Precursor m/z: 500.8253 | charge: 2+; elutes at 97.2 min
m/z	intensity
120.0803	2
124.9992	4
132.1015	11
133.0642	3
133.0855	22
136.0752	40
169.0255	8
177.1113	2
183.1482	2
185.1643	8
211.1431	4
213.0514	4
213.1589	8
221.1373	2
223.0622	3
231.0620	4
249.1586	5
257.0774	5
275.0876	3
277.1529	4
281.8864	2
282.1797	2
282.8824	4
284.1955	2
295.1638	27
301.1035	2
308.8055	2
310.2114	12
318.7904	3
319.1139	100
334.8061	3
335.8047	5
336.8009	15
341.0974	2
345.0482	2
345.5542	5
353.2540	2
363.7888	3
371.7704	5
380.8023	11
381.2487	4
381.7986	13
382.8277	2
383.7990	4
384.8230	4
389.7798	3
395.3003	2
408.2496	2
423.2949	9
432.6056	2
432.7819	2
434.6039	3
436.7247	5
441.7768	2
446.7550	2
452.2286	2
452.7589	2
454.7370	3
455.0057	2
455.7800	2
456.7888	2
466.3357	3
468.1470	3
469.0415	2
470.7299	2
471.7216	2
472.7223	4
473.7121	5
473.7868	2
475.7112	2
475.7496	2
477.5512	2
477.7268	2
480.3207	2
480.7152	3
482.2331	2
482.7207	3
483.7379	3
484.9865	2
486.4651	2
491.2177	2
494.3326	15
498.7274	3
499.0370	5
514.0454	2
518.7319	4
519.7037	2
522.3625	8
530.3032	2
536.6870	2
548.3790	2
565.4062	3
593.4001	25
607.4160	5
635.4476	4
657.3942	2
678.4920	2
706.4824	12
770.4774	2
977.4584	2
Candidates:
1) VLAPLVIYL (0.99)
PTMs: none; Molecular formula: C51H85N9O11; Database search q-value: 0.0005; Protein: Frizzled-8 (FZD8, Q9H461); Species: Homo sapiens; Measured neutral mass: 999.636 Da; Order not fixed by the main ion series: V1-L2
Fragment assignments:
m/z 132.1015: y1
m/z 295.1638: y2
m/z 408.2496: y3
m/z 213.1589: b2
m/z 284.1955: b3
m/z 381.2487: b4
m/z 494.3326: b5
m/z 593.4001: b6
m/z 706.4824: b7
m/z 277.1529: y2-H2O
m/z 185.1643: a2
m/z 353.2540: a4
m/z 466.3357: a5
m/z 565.4062: a6
m/z 678.4920: a7
m/z 282.1797: internal-LAP
m/z 310.2114: internal-PLV
m/z 423.2949: internal-PLVI
m/z 136.0752: imm(Y)

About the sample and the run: Taxon: Homo sapiens. Conditions of this sample: material: tumor tissue; clinical group: clear cell renal cell carcinoma; extract: HLA class I peptides (W6/32 immunoprecipitation). The spectra come from peptides that were not subjected to protease digestion. The measurements used LTQ Orbitrap as the mass spectrometer and HCD for fragmentation.